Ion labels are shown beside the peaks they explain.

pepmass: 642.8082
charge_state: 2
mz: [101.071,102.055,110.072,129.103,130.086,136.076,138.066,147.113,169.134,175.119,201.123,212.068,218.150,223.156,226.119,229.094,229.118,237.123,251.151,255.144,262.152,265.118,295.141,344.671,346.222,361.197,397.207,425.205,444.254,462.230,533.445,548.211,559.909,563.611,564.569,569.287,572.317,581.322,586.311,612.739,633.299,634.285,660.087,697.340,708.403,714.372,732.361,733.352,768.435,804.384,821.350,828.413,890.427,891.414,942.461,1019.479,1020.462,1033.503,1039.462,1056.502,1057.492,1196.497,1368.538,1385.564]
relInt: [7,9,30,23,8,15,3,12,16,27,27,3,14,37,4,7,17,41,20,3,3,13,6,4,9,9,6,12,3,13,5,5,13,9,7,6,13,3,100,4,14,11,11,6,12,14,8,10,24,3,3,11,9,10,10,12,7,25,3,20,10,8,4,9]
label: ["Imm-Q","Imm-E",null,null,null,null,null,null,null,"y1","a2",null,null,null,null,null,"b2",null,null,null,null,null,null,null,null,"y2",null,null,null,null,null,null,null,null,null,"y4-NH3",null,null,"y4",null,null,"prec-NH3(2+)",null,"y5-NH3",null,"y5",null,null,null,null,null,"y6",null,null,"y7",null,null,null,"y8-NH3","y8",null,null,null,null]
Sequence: VENNNQPQWR - 99%
Theoretical neutral mass: 1283.6007 Da
Precursor mass error: +0.9 ppm
Explained intensity: 34%
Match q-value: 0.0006
Observed mass: 1283.602 Da
Order not shown by the fragments: V1-E2, P7-Q8

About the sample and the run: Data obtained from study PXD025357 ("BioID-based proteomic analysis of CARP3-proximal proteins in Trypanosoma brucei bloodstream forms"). The sample material stems from Trypanosoma brucei. The sample: material: cells; time: bloodstream form. Peptides were generated by digestion with trypsin. Data acquired on Q Exactive. Charge deconvolution was applied to those fragments whose charge was readable.